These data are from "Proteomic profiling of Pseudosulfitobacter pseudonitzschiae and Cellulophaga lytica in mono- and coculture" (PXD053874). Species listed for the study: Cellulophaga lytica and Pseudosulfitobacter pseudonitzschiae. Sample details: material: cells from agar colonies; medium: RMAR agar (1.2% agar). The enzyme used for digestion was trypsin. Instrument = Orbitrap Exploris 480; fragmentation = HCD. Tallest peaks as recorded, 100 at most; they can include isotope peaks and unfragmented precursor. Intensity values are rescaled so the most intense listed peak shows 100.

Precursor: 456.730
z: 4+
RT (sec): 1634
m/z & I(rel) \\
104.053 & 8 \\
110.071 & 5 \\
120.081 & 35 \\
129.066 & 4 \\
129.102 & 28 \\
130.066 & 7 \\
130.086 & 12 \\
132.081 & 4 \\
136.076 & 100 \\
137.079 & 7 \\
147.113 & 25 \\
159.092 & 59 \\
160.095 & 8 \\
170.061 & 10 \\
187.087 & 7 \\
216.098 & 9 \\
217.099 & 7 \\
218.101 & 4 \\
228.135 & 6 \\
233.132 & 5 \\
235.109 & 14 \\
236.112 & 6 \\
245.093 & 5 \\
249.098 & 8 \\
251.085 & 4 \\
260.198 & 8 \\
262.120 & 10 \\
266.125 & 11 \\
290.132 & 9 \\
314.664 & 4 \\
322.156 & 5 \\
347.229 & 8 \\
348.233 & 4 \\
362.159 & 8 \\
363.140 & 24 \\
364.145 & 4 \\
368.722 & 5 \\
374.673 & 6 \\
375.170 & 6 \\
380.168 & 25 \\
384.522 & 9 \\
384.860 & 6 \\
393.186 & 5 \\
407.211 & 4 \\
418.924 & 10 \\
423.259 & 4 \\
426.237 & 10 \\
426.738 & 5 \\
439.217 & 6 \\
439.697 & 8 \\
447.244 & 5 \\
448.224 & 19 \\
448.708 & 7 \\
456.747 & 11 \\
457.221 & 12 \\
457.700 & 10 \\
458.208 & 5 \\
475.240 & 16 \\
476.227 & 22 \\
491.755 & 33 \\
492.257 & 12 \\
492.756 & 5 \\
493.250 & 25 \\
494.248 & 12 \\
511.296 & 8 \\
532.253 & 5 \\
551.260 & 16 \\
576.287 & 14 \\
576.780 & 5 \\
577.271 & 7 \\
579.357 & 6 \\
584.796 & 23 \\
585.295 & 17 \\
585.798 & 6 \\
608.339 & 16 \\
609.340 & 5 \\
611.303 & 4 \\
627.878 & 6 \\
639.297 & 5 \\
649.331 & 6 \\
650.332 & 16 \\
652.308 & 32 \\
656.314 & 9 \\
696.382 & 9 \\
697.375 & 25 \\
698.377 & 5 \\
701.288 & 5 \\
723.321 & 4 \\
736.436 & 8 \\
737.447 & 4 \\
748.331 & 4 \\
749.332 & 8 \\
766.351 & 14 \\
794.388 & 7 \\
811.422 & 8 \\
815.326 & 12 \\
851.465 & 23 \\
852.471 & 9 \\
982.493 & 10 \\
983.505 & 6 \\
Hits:
1. QHNLYWMDKANYLK: 99%
Protein: Peptidase S9B dipeptidylpeptidase IV domain protein (Celly_3205, F0REK7)
Protein positions: 212-225
Organism: Cellulophaga lytica
Measured neutral mass: 1822.891 Da
Order not fixed by the main ion series: Q1-H2, A10-N11
Peak assignments: y1 (147.11), y2 (260.20), y3 (423.26), y5 (608.34), y6 (736.44), y6(2+) (368.72), y7 (851.47), y7(2+) (426.24), y8 (982.49), y8(2+) (491.76), y9(2+) (584.80), b2 (266.13), b3 (380.17), b4 (493.25), b5 (656.31), y1-H2O (129.10), y1-NH3 (130.09), y9-NH3(2+) (576.29), b2-NH3 (249.10), b3-H2O (362.16), b3-NH3 (363.14), b4-H2O (475.24), b4-NH3 (476.23), b5-NH3 (639.30), internal NL (228.14), internal MDK (375.17), M immonium (104.05), H immonium (110.07), Y immonium (136.08), W immonium (159.09), Y immonium isotope (137.08), W immonium isotope (160.10), b3-NH3 isotope (364.15), y7(2+) isotope (426.74), y8(2+) isotope (492.26), y8(2+) 2nd isotope (492.76), y9(2+) isotope (585.30), y9(2+) 2nd isotope (585.80), y5 isotope (609.34), y7 isotope (852.47)